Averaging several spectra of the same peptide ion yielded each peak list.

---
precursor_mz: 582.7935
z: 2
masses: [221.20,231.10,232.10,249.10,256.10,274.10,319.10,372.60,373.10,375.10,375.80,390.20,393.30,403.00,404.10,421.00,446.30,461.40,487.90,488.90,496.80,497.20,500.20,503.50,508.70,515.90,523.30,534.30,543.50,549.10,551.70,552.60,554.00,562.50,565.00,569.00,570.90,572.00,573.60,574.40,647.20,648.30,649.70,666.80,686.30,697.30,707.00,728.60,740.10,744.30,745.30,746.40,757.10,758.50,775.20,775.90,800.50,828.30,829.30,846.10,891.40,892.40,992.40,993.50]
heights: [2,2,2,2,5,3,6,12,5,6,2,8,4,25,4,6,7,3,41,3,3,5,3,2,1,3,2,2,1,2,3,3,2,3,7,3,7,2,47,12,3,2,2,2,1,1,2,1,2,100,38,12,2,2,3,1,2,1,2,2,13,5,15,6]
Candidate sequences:
  TATFPWAASGR, probability 99%
Mods: none | Chemical formula: C53H77N15O15 | Calculated monoisotopic mass: 1163.5724 Da | Matched intensity: 73% | From protein: Dihydrolipoyl dehydrogenase (lpdA, P0A9P0) | Order not shown by the fragments: T1-A2, W6-A7, G10-R11
Annotation: 232.10 -> y2; 256.10 -> b3-H2O; 274.10 -> b3; 319.10 -> y3; 372.60 -> y7^2+; 390.20 -> y4; 403.00 -> b4-H2O; 421.00 -> b4; 446.30 -> y8^2+; 487.90 -> y9-H2O^2+; 496.80 -> y9^2+; 500.20 -> b5-H2O; 573.60 -> precursor-H2O^2+; 647.20 -> y6; 686.30 -> b6-H2O; 744.30 -> y7; 745.30 -> y7 isotope; 775.20 -> b7; 828.30 -> b8-H2O; 891.40 -> y8; 892.40 -> y8 isotope; 992.40 -> y9; 993.50 -> y9 isotope

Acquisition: Sample organism: Escherichia coli. Fragmentation technique: CID. Fragment m/z values are accurate only to about 0.5.